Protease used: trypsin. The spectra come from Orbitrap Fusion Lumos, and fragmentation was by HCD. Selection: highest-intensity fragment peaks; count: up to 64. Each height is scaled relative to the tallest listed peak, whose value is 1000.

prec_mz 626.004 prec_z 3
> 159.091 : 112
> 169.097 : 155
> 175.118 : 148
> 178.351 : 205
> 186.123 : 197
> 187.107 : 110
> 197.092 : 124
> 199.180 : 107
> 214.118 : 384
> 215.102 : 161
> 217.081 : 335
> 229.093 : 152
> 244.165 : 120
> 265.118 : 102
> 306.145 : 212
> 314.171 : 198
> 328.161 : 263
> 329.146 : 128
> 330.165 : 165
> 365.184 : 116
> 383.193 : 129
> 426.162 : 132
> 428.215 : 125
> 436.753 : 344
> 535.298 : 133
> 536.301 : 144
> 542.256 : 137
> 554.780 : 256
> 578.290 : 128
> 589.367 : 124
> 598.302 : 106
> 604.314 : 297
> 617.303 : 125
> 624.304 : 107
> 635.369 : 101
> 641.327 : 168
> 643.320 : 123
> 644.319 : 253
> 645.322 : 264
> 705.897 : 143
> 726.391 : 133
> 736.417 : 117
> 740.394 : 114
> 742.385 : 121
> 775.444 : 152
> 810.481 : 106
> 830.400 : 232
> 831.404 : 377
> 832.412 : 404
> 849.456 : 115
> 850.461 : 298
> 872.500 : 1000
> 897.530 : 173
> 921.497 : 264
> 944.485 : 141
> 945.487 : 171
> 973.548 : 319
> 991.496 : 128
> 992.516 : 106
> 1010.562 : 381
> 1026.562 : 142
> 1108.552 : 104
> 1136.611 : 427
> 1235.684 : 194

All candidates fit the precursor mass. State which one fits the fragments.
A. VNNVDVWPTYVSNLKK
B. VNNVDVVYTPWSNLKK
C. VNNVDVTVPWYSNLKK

B, VNNVDVVYTPWSNLKK. In terms of matched b and y ions, the counts are 6 for A, 12 for B and 7 for C.

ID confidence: confident, 99%
Fragment matches:
y5: 589.367
y6: 775.444
y7: 872.500
y7 2+: 436.753
y8: 973.548
y9: 1136.611
y10: 1235.684
b2: 214.118
b3: 328.161
b5: 542.256
b6: 641.327
b7: 740.394
b2-NH3: 197.092
b6-NH3: 624.304
a2: 186.123
internal VDV: 314.171
internal NVD: 329.146
internal NVDV: 428.215
internal PWSNL: 598.302
internal PWSNLK: 726.391
imm(W): 159.091